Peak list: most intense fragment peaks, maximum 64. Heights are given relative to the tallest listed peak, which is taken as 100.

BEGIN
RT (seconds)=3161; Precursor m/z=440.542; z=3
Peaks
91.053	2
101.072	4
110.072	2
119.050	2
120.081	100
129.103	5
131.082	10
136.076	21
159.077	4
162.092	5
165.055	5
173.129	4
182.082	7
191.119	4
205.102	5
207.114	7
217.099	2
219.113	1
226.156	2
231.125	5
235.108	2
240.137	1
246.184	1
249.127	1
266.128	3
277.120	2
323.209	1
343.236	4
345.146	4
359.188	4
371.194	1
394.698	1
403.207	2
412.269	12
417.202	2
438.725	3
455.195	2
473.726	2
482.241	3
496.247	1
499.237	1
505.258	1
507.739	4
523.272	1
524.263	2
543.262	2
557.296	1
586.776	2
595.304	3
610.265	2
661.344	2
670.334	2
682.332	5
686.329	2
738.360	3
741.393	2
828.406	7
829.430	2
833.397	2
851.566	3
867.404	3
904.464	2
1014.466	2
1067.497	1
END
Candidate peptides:
1) FSAFEKHQYY: 99%
Modified residues: none; Theoretical neutral mass: 1318.5982 Da; Backbone bonds with an ion: 8 of 9; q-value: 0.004; Protein's organism: Homo sapiens
Fragment ions: y1 = 182.082, y2 = 345.146, y4 = 610.265, y5 = 738.360, y6 = 867.404, y7 = 1014.466, y7(2+) = 507.739, y8(2+) = 543.262, y9(2+) = 586.776, b2 = 235.108, y3-H2O = 455.195, y8-H2O = 1067.497, b2-H2O = 217.099, a2 = 207.114, internal SA-CO = 131.082, internal SA = 159.077, internal AF-CO = 191.119, internal AF = 219.113, internal FE-CO = 249.127, internal HQ = 266.128, internal FE = 277.120, imm Q = 101.072, imm H = 110.072, imm F = 120.081, imm Y = 136.076

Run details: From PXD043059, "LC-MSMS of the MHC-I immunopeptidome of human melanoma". The sample was taken from Homo sapiens. Conditions of this sample: extract: MHC class I immunoprecipitated peptides. The peptides were not produced by a protease digestion step. The spectra were recorded on orbitrap.